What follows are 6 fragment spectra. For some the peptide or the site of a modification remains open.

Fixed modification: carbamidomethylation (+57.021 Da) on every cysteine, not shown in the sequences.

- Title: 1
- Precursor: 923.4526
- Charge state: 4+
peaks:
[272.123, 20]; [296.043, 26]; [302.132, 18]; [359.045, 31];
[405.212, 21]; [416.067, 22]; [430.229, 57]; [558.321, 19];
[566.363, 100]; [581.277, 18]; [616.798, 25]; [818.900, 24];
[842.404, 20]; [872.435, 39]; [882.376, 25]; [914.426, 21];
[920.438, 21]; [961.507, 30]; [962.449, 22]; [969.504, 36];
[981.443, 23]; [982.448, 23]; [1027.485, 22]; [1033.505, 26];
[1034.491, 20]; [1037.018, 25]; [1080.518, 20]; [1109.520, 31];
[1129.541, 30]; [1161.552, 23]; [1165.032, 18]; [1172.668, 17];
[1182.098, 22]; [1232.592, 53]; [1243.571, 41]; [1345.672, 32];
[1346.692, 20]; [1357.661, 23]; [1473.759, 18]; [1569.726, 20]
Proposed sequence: SVDETMRTLQALQYIQENPDEVCPAGWKPGEK via the M+1 peak
Probability correct: 0.90
Chemical formula: C159H249N43O54S2
Cleavages seen: 13 of 31
Assignments: b3 at 302.132; int(LQY) at 405.212; y4 at 430.229; y5 at 558.321; b10++ at 581.277; b11++ at 616.798; b14++ at 818.900; y15++ at 842.404; y9 at 969.504; y18++ at 1027.485; b9 at 1033.505; y10 at 1129.541; b10 at 1161.552; b11 at 1232.592; b12 at 1345.672; y12 at 1357.661; y14 at 1569.726

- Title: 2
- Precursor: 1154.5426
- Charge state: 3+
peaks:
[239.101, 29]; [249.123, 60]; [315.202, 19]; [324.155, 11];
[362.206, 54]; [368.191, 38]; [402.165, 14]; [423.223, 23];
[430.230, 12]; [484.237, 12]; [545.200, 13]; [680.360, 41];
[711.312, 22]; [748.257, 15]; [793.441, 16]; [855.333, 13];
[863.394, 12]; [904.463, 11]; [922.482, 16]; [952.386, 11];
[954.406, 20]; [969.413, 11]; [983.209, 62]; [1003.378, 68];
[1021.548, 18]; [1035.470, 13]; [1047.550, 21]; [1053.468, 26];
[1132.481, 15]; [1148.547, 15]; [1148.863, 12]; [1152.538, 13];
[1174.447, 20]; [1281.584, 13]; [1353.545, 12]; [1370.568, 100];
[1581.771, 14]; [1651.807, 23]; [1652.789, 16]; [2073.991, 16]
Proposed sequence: TFLMSDCVVVEIKEP(+15.99)EPVPVGNPMDNSGYGY via the M+2 peak
Probability correct: 0.40
Runners-up: TFLMSDCVVVEIKEPEP(+15.99)VPVGNPMDNSGYGY via the M+2 peak (prob. 0.40); TFLMSDCVVVEIKEPEPVP(+15.99)VGNPMDNSGYGY via the M+2 peak (prob. 0.05)
Positional isomers that this scan does not fully resolve.
Assignments for the leading candidate: y2 at 239.101; b2 at 249.123; b3 at 362.206; int(PVGN) at 368.191; y3 at 402.165; int(EPVP) at 423.223; int(PMDNS) at 545.200; b7 at 855.333; b8 at 954.406; y9 at 1003.378; b9-H2O at 1035.470; b9 at 1053.468; b10 at 1152.538; y11 at 1174.447; b11 at 1281.584; y13-NH3 at 1353.545; y13 at 1370.568; b14 at 1651.807

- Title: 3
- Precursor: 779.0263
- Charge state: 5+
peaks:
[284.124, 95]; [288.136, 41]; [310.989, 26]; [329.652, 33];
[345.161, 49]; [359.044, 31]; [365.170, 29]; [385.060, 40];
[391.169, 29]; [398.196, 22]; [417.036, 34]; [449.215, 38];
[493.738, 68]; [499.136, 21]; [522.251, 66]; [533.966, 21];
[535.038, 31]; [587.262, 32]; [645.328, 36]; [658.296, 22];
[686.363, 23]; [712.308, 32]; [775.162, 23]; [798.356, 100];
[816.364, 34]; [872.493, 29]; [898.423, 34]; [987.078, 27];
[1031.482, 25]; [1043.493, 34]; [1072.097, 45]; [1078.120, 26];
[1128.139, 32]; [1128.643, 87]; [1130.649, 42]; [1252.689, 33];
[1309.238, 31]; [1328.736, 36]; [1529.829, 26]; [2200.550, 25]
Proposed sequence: CALQNAASVAGMVLTTQAIVVDKPKPKAPAAAAPEGLMV via the M+2 peak
Probability correct: 0.50
Runners-up: CALQNAASVAGMVLTTQ(+0.98)AIVVDKPKPKAPAAAAPEGLMV via the M+1 peak (prob. 0.05)
Either deamidation, or the instrument picked a heavier isotope.
Assignments for the leading candidate: int(PEG) at 284.124; int(GMV) at 288.136; b3 at 345.161; b5 at 587.262; y6 at 645.328; b6 at 658.296; b7-NH3 at 712.308; b8-H2O at 798.356; b8 at 816.364; b9-NH3 at 898.423; b11 at 1043.493; y22-H2O++ at 1078.120; y16-H2O at 1529.829

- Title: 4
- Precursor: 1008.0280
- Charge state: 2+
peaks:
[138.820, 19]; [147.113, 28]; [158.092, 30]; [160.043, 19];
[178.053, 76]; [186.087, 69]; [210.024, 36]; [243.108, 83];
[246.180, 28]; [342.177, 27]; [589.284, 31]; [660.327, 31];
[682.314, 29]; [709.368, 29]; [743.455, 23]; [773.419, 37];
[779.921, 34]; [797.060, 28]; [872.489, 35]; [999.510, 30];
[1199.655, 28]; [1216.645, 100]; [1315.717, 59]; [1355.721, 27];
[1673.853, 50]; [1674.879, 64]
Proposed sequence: NAGVN(+0.98)GSVVSEKVLANDNVK
Probability correct: 0.90
Chemical formula: C84H143N25O32
Cleavages seen: 12 of 19
Assignments: y1 at 147.113; a2 at 158.092; b2 at 186.087; b3 at 243.108; y2 at 246.180; b4 at 342.177; y5 at 589.284; y6 at 660.327; b8-H2O at 682.314; y7 at 773.419; y15++ at 779.921; y8 at 872.489; p-NH3++ at 999.510; y11 at 1216.645; y12 at 1315.717; b14 at 1355.721; y16 at 1673.853

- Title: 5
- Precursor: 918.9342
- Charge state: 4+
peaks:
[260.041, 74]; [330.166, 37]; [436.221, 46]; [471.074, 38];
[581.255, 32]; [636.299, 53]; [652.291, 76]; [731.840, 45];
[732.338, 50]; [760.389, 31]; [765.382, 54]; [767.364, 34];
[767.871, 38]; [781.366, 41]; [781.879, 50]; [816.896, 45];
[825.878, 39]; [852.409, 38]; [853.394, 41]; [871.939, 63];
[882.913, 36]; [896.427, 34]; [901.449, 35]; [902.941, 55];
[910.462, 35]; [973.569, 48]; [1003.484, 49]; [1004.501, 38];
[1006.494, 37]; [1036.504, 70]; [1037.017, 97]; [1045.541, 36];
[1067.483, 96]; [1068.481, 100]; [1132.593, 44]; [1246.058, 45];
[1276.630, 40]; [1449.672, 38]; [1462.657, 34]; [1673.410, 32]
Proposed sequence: KMSKEVEDSELADVAAVSAGNNDEIGNMIAEAM(+15.99)SK via the M+3 peak
Probability correct: 0.70
Runners-up: KMSKEVEDSELADVAAVSAGNN(+0.98)DEIGNMIAEAM(+15.99)SK via the M+2 peak (prob. 0.05); KMSKEVEDSELADVAAVSAGN(+0.98)NDEIGNMIAEAM(+15.99)SK via the M+2 peak (prob. 0.05)
Either deamidation, or the instrument picked a heavier isotope.
Assignments for the leading candidate: int(SEL) at 330.166; y5 at 581.255; y6 at 652.291; b13++ at 731.840; b13++ 13C at 732.338; y7 at 765.382; b14++ at 781.366; b15++ at 816.896; b16++ at 852.409; y33++++ at 853.394; y8 at 896.427; y10-CH4SO at 1003.484; y10 at 1067.483; y10 13C at 1068.481; b11 at 1276.630; b13 at 1462.657

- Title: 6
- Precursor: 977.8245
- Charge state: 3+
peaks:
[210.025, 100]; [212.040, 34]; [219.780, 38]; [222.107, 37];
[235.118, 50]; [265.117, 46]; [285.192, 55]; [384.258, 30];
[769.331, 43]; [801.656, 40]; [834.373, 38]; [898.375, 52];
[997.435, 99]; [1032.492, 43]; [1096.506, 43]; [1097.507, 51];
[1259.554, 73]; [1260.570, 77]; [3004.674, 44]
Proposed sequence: KGVVTLEEGKSAENNLYVVEGM(+15.99)QFDR via the M+3 peak
Probability correct: 0.90
Chemical formula: C126H202N34O44S
Cleavages seen: 7 of 25
Assignments: b3 at 285.192; b4 at 384.258; y6 at 769.331; y7-CH4SO at 834.373; y7 at 898.375; y8 at 997.435; y9 at 1096.506; y9 13C at 1097.507; y10 at 1259.554

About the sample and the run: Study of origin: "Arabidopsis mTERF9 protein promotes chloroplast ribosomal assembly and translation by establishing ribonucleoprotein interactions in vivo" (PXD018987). Taxonomy: Arabidopsis thaliana. The study defines the in vivo protein interactome of the chloroplast mTERF9 protein in Arabidopsis by co-immunoprecipitation followed by mass spectrometry. Immunoprecipitates from the mTERF9 bait line are compared with wild-type controls, each in triplicate and each done in two conditions, coded as with and without (probably RNase treatment). Enzyme: trypsin. MS used: Q Exactive.